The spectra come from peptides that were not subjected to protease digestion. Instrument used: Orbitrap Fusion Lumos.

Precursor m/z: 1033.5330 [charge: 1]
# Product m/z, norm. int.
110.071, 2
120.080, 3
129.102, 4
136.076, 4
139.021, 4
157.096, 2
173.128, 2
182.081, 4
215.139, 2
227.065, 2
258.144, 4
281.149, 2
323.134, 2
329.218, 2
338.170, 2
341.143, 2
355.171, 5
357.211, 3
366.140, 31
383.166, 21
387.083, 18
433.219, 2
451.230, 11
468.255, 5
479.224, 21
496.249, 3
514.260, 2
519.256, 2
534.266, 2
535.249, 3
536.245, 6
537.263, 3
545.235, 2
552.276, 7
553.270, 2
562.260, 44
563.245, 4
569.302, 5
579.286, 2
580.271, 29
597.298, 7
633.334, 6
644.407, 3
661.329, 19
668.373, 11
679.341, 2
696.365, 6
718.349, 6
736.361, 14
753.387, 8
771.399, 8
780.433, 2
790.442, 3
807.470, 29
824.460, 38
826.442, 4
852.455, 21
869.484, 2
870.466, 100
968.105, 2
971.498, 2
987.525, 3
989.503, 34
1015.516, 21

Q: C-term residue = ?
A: Y, that is, tyrosine.

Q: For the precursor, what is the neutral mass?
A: 1032.526 Da, calculated as (m/z − 1.00728) × 1.

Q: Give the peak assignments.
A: y1 +Y (182.081); y2 +V (281.149); y3 +G (338.170); y7 (807.470); b2 +[Gln->pyro-Glu]-QD (227.065); b3 +R (383.166); b4 +L (496.249); b5 +T (597.298); b6 +V (696.365); b7 +G (753.387); b8 +V (852.455); y7-NH3 (790.442); b4-NH3 (479.224); b5-H2O (579.286); b5-NH3 (580.271); b6-NH3 (679.341); b7-NH3 (736.361); a3 (355.171); a4 (468.255); a5 (569.302); a6 (668.373); a8 (824.460); parent-H2O (1015.516); internal TVG (258.144); internal TVGV (357.211); imm. Y (136.076)

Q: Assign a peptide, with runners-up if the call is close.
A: [Gln->pyro-Glu]-QDRLTVGVY [confident]

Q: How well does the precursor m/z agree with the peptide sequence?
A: We calculate m/z 1033.5313, so the error is +1.7 ppm.

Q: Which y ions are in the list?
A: y1, y2, y3 and y7.

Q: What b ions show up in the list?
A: b2, b3, b4, b5, b6, b7 and b8.